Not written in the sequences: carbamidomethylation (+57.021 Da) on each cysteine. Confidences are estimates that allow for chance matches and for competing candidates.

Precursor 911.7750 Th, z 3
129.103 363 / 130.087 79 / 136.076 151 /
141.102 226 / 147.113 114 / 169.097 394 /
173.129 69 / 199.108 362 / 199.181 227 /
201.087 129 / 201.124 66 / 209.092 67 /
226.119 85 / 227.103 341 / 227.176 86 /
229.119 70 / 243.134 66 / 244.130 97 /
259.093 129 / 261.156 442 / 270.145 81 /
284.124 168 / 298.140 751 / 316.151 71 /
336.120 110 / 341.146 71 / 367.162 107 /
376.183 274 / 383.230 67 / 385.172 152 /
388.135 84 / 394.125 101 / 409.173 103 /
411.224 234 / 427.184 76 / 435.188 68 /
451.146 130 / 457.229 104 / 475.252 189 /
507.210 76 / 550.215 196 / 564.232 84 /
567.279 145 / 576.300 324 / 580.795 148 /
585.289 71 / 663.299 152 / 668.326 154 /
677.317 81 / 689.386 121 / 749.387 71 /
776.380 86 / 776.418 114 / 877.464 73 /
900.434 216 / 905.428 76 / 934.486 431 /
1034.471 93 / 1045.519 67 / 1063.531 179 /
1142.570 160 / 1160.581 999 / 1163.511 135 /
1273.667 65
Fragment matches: y1-H2O at 129.10, y1-NH3 at 130.09, Imm-Y at 136.08, internal-PA-CO at 141.10, y1 at 147.11, internal-PA at 169.10, internal-SL-CO at 173.13, internal-EP-CO at 199.11, a2 at 199.18, internal-AE at 201.09, internal-SL at 201.12, internal-EP-H2O at 209.09, internal-EP at 227.10, b2 at 227.18, internal-ID at 229.12, internal-EL at 243.13, y2-NH3 at 244.13, internal-EE at 259.09, y2 at 261.16, internal-PEG at 284.12, internal-EPA at 298.14, internal-TVD at 316.15, internal-DYG at 336.12, y3 at 376.18, internal-PEGT at 385.17, internal-EEE at 388.14, internal-DDY at 394.13, internal-PAEL at 411.22, internal-EEPA at 427.18, internal-DYGV at 435.19, internal-DDYG at 451.15, b4 at 457.23, y4 at 475.25, internal-IDDY at 507.21, y5 at 576.30, y11^2 at 580.80, internal-PEGTSL at 585.29, b6 at 677.32, y6 at 689.39, b7 at 776.38, y7 at 776.42, y8 at 877.46, b8 at 905.43, y9 at 934.49, b9 at 1034.47, y10-H2O at 1045.52, y10 at 1063.53, y11-H2O at 1142.57, y11 at 1160.58, b10 at 1163.51, y12 at 1273.67
Rank 1: LIDDYGVEEEPAELPEGTSLTVDNK (confidence 0.99)
Chemical formula: C118H185N27O47
Monoisotopic mass: 2732.2916 Da
Mass error: +4.2 ppm
Backbone bonds with an ion: 19 of 24
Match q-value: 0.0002
Organism: Mus musculus
Stretches of unproven order: Y5-G6, P11-E13

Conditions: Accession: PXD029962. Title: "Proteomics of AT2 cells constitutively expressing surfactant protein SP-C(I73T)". The sample derives from Mus musculus. The proteins were cleaved with trypsin. Instrument used: Q Exactive HF. Fragmentation used: HCD.